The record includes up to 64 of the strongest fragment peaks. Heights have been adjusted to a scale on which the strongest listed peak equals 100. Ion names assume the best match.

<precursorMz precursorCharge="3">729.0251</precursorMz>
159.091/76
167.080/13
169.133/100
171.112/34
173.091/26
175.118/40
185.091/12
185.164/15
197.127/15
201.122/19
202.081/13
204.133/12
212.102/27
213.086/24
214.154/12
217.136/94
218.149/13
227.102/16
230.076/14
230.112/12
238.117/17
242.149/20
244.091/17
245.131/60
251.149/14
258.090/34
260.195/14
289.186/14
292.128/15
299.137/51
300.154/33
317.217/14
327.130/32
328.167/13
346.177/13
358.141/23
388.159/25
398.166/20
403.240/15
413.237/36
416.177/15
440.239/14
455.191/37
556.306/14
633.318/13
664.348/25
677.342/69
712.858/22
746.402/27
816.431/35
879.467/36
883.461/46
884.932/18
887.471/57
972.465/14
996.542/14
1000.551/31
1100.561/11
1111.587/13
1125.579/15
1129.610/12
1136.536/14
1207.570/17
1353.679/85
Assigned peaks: y2 (218.149); y3 (289.186); y6 (633.318); y7 (746.402); y8 (883.461); y9 (996.542); y10 (1125.579); y12 (1353.679); y12++ (677.342); y13++ (712.858); y17++ (884.932); b2 (245.131); b3 (346.177); y2-NH3 (201.122); b3-H2O (328.167); a2 (217.136); internal TAG-H2O (212.102); internal TAG (230.112); internal GGE (244.091); internal PME (358.141); internal QTDA (416.177)
Proposed sequence: LMTAGGETAPMEIHLQTDAAK
How sure: 0.99
Molecular formula: C92H153N25O32S2; Precursor mass error: -0.9 ppm; Explained intensity: 37%; Cleavages seen: 12 of 20; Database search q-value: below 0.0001; Protein match: Heat shock protein 75 kDa, mitochondrial (TRAP1, A0A671Y389); Precursor neutral mass: 2184.053 Da; Order not fixed by the main ion series: L1-M2, G5-T8, P10-M11, Q16-D18, A20-K21

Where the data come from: The biological material was derived from Sparus aurata. Recorded for this sample: material: skin mucus; treatment: hypoxia. Digestion was done with trypsin. MS instrument: Q Exactive.